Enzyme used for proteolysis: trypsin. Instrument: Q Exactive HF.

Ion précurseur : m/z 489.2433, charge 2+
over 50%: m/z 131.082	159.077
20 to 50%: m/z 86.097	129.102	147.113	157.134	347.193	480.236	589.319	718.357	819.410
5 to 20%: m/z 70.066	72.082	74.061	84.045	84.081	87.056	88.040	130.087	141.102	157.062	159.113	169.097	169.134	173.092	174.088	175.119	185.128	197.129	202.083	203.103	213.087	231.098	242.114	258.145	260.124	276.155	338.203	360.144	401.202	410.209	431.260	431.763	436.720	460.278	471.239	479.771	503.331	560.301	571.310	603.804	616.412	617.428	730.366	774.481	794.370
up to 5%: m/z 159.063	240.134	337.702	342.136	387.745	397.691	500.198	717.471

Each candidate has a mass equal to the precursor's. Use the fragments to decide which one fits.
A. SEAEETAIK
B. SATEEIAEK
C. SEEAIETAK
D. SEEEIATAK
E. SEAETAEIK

B, sequence SATEEIAEK.

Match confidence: 99%
Peak assignments:
  74.061 immonium T
  84.045 immonium E-H2O
  84.081 immonium K-NH3
  86.097 immonium L/I
  129.102 y1-H2O
  130.087 y1-NH3
  131.082 a2
  147.113 y1
  157.134 internal IA-CO
  159.077 b2
  173.092 internal AT
  185.128 internal IA
  203.103 internal TE-CO
  213.087 internal TE-H2O
  231.098 internal TE
  242.114 b3-H2O
  258.145 y2-H2O
  260.124 b3
  276.155 y2
  347.193 y3
  360.144 internal TEE
  401.202 y7-H2O 2+
  410.209 y7 2+
  436.720 y8-H2O 2+
  460.278 y4
  480.236 p-H2O 2+
  500.198 b5-H2O
  571.310 y5-H2O
  589.319 y5
  718.357 y6
  819.410 y7